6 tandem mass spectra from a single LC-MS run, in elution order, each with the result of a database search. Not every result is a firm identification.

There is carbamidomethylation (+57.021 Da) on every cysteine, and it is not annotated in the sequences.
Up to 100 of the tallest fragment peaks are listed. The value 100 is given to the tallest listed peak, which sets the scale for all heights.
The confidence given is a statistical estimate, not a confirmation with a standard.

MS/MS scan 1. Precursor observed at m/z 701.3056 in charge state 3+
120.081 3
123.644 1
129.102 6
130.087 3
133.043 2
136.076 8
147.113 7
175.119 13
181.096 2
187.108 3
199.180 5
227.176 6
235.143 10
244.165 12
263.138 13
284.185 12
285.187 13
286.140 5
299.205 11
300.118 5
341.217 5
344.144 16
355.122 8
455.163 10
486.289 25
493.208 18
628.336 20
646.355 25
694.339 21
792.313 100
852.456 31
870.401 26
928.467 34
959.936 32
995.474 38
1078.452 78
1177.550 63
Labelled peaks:
792.31	y7
1078.45	y10
493.21	y4
263.14	b2
235.14	a2
136.08	imm Y
147.11	y1
129.10	y1-H2O
300.12	int. PSD
286.14	int. TPS
120.08	imm F
130.09	y1-NH3
133.04	imm C(cam)
Candidate sequences:
1. VYAFGGAPTCGQTPSDDCAK (90%)
Error: +3.3 ppm
Explained intensity: 37%

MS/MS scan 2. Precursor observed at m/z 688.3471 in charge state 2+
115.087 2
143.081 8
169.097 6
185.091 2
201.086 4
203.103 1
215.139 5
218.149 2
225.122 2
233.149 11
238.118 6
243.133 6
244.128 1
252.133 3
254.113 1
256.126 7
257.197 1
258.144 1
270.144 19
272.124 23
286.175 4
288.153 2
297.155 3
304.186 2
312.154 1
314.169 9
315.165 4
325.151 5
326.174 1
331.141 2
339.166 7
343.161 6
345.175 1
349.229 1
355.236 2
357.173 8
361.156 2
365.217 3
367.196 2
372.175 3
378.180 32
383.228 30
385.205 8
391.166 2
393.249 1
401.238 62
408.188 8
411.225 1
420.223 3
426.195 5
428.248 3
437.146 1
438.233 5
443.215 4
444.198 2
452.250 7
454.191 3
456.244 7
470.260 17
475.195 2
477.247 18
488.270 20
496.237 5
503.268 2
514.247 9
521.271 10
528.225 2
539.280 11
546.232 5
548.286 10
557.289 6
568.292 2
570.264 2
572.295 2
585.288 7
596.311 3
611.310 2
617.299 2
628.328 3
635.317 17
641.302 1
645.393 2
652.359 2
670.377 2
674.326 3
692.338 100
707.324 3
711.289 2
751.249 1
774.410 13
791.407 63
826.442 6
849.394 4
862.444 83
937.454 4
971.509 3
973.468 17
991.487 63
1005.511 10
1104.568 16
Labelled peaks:
692.34	y7
862.44	y9
791.41	y8
991.49	y10
378.18	y3
272.12	b3
477.25	y4
635.32	y6
973.47	y10-H2O
1104.57	y11
548.29	y5
314.17	int. AEL
514.25	b5
385.21	b4
143.08	b2
585.29	b6
557.29	a6
243.13	int. EL
215.14	int. EL-CO
496.24	b5-H2O
315.17	int. AVGS
201.09	int. AE
443.22	int. AELE
372.18	int. ELE
674.33	y7-H2O
225.12	int. EL-H2O
115.09	a2
367.20	b4-H2O
218.15	y2
331.14	int. AVC
361.16	y3-NH3
244.13	a3
258.14	int. SAV
254.11	b3-H2O
Candidate sequences:
1. AAELEAVGSAVCAK (99%)
Error: -1.2 ppm
Explained intensity: 59%

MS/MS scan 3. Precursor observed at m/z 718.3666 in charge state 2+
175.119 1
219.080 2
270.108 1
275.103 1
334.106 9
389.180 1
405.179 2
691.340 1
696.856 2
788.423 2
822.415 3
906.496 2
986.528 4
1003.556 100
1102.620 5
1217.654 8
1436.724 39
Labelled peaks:
1003.56	y8
334.11	b3
1217.65	y10
1102.62	y9
986.53	y8-NH3
906.50	y7
219.08	b2
175.12	y1
389.18	int. PYQ
270.11	b3-CH4SO
Candidate sequences:
1. AM[+15.9949]DVPYQVELVR (90%)
Error: +0.7 ppm
Explained intensity: 72%

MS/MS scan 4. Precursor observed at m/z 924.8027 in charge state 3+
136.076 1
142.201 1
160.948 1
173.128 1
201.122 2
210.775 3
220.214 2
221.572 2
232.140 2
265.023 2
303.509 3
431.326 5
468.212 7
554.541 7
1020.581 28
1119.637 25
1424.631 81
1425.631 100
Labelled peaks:
1425.63	y13 isotope
1424.63	y13
1020.58	b10
1119.64	b11
232.14	y2
201.12	b2
173.13	a2
136.08	imm Y
Candidate sequences:
1. TVVALTHANLVQTPPGTDYDSFVNGR (60%)

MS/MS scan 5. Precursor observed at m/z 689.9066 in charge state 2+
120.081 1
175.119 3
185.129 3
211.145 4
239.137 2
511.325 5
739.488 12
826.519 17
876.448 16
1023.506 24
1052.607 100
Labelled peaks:
1052.61	y9
826.52	y7
739.49	y6
211.15	int. PL
185.13	b2
175.12	y1
Candidate sequences:
1. LAAAPESPLQLLR (90%)
Error: +0.5 ppm
Explained intensity: 74%

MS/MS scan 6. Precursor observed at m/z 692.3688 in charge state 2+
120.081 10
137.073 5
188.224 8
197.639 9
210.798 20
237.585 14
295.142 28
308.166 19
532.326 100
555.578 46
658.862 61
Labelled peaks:
532.33	y4
295.14	b2
120.08	imm F
Candidate sequences:
1. FFLSLEDPLFR (60%)

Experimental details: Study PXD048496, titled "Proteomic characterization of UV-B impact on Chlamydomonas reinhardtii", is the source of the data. The analysed material came from Chlamydomonas reinhardtii. Protein digestion was performed with trypsin. Recorded on Q Exactive HF.